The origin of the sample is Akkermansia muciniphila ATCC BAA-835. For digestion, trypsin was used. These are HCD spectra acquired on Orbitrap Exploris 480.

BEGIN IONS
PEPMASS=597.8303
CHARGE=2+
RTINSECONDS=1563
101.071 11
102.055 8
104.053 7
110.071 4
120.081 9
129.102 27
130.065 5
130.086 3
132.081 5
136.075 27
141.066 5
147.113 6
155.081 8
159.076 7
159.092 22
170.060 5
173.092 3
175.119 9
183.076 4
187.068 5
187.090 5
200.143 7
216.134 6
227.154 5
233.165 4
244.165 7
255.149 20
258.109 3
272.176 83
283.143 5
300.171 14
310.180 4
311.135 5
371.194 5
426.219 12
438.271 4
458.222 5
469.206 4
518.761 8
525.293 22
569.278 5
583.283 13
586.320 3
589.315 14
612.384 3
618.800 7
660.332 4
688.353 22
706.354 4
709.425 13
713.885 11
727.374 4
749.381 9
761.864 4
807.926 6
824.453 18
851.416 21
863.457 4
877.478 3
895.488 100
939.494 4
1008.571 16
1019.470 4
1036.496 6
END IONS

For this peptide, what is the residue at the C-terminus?
Lysine (K).

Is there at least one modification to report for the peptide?
No, none to report.

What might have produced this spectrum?
WIADLASKYK (99%)

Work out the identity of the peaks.
y8	895.488
a2	272.176
y1-18	129.102
imm(Y)	136.075
imm(W)	159.092
y7	824.453
y9	1008.571
parent-17^2	589.315
b2	300.171
y6	709.425
int(AS)	159.076
int(SK)	216.134
y1	147.113
int(AS-18)	141.066
int(ADLA)	371.194
y3	438.271
y8-18	877.478
y1-17	130.086
Likely interfering peptide: QAQEAVREAAEATGQYYVNHR/4 at m/z 598.54, with y1 175.119, y3 426.219, y4 525.293, y5 688.353, y6 851.416, y8 1036.496